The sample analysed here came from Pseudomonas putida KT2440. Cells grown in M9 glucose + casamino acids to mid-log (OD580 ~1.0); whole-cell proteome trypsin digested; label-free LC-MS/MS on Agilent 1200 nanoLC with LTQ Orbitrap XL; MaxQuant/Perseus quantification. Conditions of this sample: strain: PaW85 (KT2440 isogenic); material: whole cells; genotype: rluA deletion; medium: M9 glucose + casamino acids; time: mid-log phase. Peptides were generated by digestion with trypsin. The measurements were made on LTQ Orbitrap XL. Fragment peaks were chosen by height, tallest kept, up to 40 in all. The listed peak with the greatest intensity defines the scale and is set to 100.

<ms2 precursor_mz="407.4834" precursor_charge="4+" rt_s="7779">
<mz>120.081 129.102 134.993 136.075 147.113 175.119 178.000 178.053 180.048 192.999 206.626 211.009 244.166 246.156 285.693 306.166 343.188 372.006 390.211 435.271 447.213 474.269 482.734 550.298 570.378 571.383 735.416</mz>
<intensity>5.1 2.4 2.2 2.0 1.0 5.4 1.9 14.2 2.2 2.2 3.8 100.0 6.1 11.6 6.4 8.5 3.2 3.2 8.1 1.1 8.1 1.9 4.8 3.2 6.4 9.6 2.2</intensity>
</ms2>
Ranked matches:
  LNHLSGLLPAHLDAR (fairly high)
Formula: C72H119N23O20
Calculated monoisotopic mass: 1625.9002 Da
Mass error: +2.7 ppm
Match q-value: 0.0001
Protein match: PNPLA domain-containing protein (PP_1736, Q88M39)
Protein positions: 283-297
Taxon: Pseudomonas putida
Precursor neutral mass: 1625.904 Da
Stretches of unproven order: L1-L7, P9-A10, L12-D13
Peak identities:
* 175.119 = y1
* 246.156 = y2
* 474.269 = y4
* 306.166 = y5²⁺
* 390.211 = y7²⁺
* 735.416 = b7